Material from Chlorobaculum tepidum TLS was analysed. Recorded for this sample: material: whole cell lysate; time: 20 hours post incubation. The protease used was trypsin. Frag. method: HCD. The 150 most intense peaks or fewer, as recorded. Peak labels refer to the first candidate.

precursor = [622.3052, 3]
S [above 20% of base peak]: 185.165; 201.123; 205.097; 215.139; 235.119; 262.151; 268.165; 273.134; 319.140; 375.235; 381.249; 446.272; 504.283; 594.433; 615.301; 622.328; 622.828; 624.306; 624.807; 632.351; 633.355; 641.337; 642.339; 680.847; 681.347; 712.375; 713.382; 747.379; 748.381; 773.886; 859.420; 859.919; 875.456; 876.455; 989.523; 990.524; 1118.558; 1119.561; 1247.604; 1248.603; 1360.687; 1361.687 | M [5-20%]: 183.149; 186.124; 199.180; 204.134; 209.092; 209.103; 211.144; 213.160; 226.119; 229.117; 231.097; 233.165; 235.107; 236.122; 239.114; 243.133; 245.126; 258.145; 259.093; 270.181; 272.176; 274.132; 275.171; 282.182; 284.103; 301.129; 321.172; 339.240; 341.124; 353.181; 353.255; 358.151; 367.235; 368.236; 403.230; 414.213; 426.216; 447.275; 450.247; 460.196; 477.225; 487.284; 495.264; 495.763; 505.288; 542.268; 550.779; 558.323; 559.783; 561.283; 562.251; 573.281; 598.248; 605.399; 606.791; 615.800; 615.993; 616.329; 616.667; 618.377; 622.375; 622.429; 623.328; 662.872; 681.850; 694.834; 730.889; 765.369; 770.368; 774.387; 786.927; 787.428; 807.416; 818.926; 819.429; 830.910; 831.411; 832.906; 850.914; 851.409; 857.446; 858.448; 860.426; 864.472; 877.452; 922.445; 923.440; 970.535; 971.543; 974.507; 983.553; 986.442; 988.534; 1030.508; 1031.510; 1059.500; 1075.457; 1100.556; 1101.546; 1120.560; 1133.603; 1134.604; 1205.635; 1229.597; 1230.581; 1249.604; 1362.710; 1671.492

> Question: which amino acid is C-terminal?
Arginine, i.e. R.

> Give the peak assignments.
201.123 = internal LS, 205.097 = b2, 215.139 = internal LE-CO, 231.097 = internal EE-CO, 243.133 = internal LE, 245.126 = y2-NH3, 259.093 = internal EE, 262.151 = y2, 301.129 = b3-H2O, 319.140 = b3, 358.151 = internal GNW, 375.235 = y3, 414.213 = internal NWL, 446.272 = y4, 447.275 = y4 iso1, 495.264 = y8(2+), 495.763 = y8(2+) iso1, 550.779 = y9-H2O(2+), 559.783 = y9(2+), 573.281 = y14(3+), 615.301 = y10-H2O(2+), 615.800 = y10-H2O(2+) iso1, 624.306 = y10(2+), 624.807 = y10(2+) iso1, 632.351 = y5, 633.355 = y5 iso1, 680.847 = y11(2+), 681.347 = y11(2+) iso1, 681.850 = y11(2+) iso2, 747.379 = y6, 748.381 = y6 iso1, 765.369 = y12-NH3(2+), 773.886 = y12(2+), 774.387 = y12(2+) iso1, 830.910 = y13(2+), 831.411 = y13(2+) iso1, 850.914 = y14-NH3(2+), 851.409 = y14-NH3(2+) iso1, 858.448 = y7-NH3, 859.420 = y14(2+), 859.919 = y14(2+) iso1, 860.426 = y14(2+) iso2, 989.523 = y8, 990.524 = y8 iso1, 1100.556 = y9-H2O, 1118.558 = y9, 1119.561 = y9 iso1, 1120.560 = y9 iso2, 1229.597 = y10-H2O, 1230.581 = y10-NH3, 1247.604 = y10, 1248.603 = y10 iso1, 1249.604 = y10 iso2, 1360.687 = y11, 1361.687 = y11 iso1

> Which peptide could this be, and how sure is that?
FGNWLEENKDWALSR
Probability correct: 0.99
Probable second peptide in the scan: HPGIVIEELYAHTQAGK, charge 3, m/z 621.66; its peaks: 204.134 = y2, 235.119 = b2, 275.171 = y3, 403.230 = y4, 641.337 = y6, 712.375 = y7